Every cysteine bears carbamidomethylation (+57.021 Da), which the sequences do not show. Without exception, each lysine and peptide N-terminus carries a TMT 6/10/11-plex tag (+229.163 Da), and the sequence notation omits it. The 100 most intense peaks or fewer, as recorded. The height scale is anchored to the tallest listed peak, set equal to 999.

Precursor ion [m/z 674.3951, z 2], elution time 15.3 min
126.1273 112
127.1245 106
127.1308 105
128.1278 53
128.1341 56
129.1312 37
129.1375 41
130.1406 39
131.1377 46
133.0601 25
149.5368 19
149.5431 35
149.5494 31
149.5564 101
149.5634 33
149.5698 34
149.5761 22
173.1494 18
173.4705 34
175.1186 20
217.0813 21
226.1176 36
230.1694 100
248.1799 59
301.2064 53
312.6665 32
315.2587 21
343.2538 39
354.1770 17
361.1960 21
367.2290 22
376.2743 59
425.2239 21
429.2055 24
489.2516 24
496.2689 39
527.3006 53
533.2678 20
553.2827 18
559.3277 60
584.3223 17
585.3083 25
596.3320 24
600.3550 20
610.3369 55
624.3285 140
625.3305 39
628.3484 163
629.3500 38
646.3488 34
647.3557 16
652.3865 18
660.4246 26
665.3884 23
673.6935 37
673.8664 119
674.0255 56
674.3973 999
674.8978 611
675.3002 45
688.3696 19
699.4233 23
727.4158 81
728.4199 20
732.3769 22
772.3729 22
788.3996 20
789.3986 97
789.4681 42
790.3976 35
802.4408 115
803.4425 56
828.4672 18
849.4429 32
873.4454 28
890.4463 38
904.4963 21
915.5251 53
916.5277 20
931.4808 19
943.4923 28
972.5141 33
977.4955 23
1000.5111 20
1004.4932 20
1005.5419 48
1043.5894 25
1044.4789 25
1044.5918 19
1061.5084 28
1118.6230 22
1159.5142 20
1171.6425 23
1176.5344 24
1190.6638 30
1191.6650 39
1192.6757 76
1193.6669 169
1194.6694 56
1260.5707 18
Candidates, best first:
#1 LTDEGGAVK	probable, 90%
Theoretical neutral mass: 1346.7811 Da
Error: -4.1 ppm
Explained intensity: 47%
Bonds covered: 6 of 8
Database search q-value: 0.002
From protein: Aminopeptidase (CTHT_0067310, G0SGR7)
Position in protein: 7-15
Organism: Chaetomium thermophilum
Precursor neutral mass: 1346.776 Da
Specificity: one end was not made by the enzyme
Residues the ladder does not order: G5-A7
Annotation: 674.40 prec++; 674.90 prec++ isotope; 126.13 reporter; 127.12 reporter; 127.13 reporter; 230.17 whole tag; 559.33 b3+; 376.27 y1+; 128.13 reporter; 128.13 reporter; 1005.54 y8+; 131.14 reporter; 789.47 y6+; 129.14 reporter; 343.25 b1+; 130.14 reporter; 129.13 reporter; 972.51 b8+; 873.45 b7+; 660.42 y5+; 665.39 prec-H2O++; 315.26 a1+; 904.50 y7+; 688.37 b4+

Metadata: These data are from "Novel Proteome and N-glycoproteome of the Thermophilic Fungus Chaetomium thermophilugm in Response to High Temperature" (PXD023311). organism=Thermochaetoides thermophila. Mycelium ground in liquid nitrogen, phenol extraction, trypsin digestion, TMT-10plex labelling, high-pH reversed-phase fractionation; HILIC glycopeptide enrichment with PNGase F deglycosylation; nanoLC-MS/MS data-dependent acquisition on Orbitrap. Experimental condition: strain: CGMCC 3.17990; material: mycelium; medium: CCM medium; time: 3 days growth; temperature: 30, 50 and 55 °C mixed in one TMT set; fraction: 11. Enzymatic digestion was performed using trypsin. Run on Q Exactive Plus, fragmented with HCD.